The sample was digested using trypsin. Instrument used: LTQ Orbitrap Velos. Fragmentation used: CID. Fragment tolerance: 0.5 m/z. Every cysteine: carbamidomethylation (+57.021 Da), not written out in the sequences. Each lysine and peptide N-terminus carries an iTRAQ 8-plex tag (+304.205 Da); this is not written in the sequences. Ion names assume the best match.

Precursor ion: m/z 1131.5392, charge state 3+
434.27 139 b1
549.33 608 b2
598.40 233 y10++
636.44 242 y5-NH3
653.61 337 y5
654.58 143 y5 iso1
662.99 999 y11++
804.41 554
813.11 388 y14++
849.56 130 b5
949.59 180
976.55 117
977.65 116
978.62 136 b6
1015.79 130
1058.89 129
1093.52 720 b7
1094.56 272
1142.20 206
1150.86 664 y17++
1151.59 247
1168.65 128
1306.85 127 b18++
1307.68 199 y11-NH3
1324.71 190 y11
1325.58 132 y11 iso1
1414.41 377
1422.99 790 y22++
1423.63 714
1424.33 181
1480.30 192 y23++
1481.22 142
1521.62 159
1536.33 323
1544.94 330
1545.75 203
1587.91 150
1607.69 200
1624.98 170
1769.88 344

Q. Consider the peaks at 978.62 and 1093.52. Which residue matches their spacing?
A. It works out to 114.90, which fits aspartate (D) (residue mass 115.03).

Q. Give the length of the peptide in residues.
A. Peptide length = 24 residues.

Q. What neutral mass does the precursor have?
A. First m/z − 1.00728, then × 3: 3391.596 Da.

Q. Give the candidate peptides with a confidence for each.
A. EDGNEEDKENQGDETQGQQPPQRR
Match probability: 0.99

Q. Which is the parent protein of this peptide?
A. Y-box-binding protein 1 (Ybx1, P62961, Rattus norvegicus), residues 255 to 278 (not unique: other genes encoding it, 4).

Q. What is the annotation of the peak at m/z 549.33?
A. The ion at m/z 549.33 is b2, corresponding to the first 2 residues (ED), charge 1+.

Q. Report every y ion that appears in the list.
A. y5, y10, y11, y14, y17, y22 and y23.

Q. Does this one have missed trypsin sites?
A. 2 found, after K8 and R23.